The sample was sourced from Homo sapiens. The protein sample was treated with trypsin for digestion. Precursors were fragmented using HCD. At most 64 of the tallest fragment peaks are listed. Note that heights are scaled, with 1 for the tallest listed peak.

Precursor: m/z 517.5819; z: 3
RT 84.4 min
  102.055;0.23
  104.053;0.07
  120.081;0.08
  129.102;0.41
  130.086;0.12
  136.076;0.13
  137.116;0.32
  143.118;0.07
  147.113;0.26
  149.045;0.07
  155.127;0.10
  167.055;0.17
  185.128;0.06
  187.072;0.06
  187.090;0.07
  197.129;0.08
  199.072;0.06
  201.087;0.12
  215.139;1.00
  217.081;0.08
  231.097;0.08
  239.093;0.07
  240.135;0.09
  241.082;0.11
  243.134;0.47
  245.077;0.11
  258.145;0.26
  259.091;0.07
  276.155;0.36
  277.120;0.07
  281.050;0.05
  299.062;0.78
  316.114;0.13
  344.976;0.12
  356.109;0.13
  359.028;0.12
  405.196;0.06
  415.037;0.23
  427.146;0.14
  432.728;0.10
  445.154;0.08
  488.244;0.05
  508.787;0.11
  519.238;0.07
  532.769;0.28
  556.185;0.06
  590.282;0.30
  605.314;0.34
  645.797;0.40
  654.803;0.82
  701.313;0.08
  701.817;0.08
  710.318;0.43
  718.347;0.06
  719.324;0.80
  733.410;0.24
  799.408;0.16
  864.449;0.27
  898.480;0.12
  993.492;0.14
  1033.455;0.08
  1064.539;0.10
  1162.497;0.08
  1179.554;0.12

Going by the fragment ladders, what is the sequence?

Precursor (3+) at m/z 517.5819: neutral mass 1549.724 Da.

The y-ion series, read from the C-terminus, with a start of 19.018 (water plus a proton):
y1 147.113: +128.095 = K
y2 276.155: +129.042 = E
y3 405.196: +129.041 = E
y5 605.314: +200.118 = possibly L/I + S, or T + V (order not shown)
y6 733.410: +128.096 = K
y7 864.449: +131.039 = M
y8 993.492: +129.043 = E
y9 1064.539: +71.047 = A
y10 1179.554: +115.015 = D
How far from the last y ion to MH+? 371.18 = a stretch of undetermined residues

Reading from the N-terminal end, the b series starts at a proton (1.007):
b2 243.134: +242.127 = possibly E + L/I, or K + N (order not shown)
b ion 1033.455: +790.321 = a stretch of undetermined residues

b 243.134 plus y 1179.554 differs from the neutral mass plus two protons by 129.05 = E
b 1033.455 plus y 605.314 differs from the neutral mass plus two protons by 87.03 = S
b 1033.455 plus y 405.196 differs from the neutral mass plus two protons by 113.09 = L/I

From these steps alone: [242.127]EDAEMKSLEEK. Read L as L or I.

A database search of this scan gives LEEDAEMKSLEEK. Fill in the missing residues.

242.127: LE, 242.127 by calculation
Total: 1549.718 Da calculated, 1549.724 Da from the precursor.

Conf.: 99%
Peak assignments:
- y1, 147.11
- y2, 276.16
- y3, 405.20
- y5, 605.31
- y6, 733.41
- y7, 864.45
- y7++, 432.73
- y8, 993.49
- y9, 1064.54
- y9++, 532.77
- y10, 1179.55
- y10++, 590.28
- y11++, 654.80
- y12++, 719.32
- b2, 243.13
- b9, 1033.46
- y1-H2O, 129.10
- y1-NH3, 130.09
- y2-H2O, 258.15
- y8-H2O++, 488.24
- y11-H2O++, 645.80
- y12-H2O++, 710.32
- a2, 215.14
- internal DA, 187.07
- internal AE, 201.09
- internal ED-CO, 217.08
- internal EE-CO, 231.10
- internal EE-H2O, 241.08
- internal ED, 245.08
- internal EE, 259.09
- internal EDA, 316.11
- internal EEDA, 445.15
- Imm-E, 102.06
- Imm-M, 104.05